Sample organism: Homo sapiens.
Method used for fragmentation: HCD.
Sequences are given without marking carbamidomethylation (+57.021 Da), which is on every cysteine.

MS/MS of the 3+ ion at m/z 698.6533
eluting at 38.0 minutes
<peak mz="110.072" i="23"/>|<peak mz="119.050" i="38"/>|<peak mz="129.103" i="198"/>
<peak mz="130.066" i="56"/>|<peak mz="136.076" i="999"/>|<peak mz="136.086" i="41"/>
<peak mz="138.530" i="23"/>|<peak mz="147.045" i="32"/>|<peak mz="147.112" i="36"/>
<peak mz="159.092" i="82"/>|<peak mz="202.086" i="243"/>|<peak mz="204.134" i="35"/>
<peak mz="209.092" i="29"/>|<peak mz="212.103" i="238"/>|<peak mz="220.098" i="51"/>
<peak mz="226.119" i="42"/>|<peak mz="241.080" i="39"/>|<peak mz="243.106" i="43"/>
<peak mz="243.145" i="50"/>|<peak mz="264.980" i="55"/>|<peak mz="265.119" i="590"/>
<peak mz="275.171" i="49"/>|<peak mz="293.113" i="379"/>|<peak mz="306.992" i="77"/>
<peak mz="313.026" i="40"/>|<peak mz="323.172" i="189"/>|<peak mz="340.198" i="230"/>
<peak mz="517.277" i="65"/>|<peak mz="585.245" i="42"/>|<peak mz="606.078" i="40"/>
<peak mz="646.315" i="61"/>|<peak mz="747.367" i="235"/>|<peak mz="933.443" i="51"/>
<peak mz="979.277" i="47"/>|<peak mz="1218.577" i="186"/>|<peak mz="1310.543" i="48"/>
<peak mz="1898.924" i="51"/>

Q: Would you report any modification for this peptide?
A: No, none.

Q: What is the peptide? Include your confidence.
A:
1) YEEDPNKPTSWTENQAGK 99%

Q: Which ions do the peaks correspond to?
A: y1 at 147.112 | y2 at 204.134 | y3 at 275.171 | y5 at 517.277 | y6 at 646.315 | y7 at 747.367 | y8 at 933.443 | y11 at 1218.577 | b2 at 293.113 | y1-H2O at 129.103 | a2 at 265.119 | internal PN at 212.103 | internal NK at 243.145 | internal PNK at 340.198 | Y immonium at 136.076 | W immonium at 159.092

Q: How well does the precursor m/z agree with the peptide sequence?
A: By calculation the m/z is 698.6519, which means an error of +2.0 ppm.

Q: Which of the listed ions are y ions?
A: y1, y2, y3, y5, y6, y7, y8 and y11.

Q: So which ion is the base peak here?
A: The peak at m/z 136.076 belongs to Y immonium, i.e. the immonium ion of tyrosine.